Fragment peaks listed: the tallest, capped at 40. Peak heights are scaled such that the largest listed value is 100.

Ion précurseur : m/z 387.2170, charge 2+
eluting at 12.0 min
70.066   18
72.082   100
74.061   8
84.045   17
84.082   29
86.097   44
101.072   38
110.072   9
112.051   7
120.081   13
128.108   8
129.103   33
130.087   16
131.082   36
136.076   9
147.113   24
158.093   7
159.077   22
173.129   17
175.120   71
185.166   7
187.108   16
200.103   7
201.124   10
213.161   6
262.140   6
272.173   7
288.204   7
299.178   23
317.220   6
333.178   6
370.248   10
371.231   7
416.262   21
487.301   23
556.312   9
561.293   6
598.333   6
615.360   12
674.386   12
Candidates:
1. SAQAGAIR [near certain]
PTMs: none
Molecular formula: C31H56N12O11
Calculated mass: 772.4192 Da
Precursor error: +0.4 ppm
Intensity explained: 42%
Cleavages seen: 5 of 7
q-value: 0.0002
Protein: Small ribosomal subunit protein uS9m (MRPS9, P82933)
Precursor neutral mass: 772.419 Da
Order not shown by the fragments: S1-A2, G5-A6
Fragment assignments:
imm. Q-NH3	84.045
imm. L/I	86.097
imm. Q	101.072
a2+	131.082
y1-NH3+	158.093
b2+	159.077
y1+	175.120
AGA internal	200.103
y2+	288.204
y4+	416.262
y5+	487.301
y6-NH3+	598.333
y6+	615.360

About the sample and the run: Taxon: Homo sapiens. Sample details: time: 1 h; method: label-free. The protease here was trypsin. Dissociation method: HCD.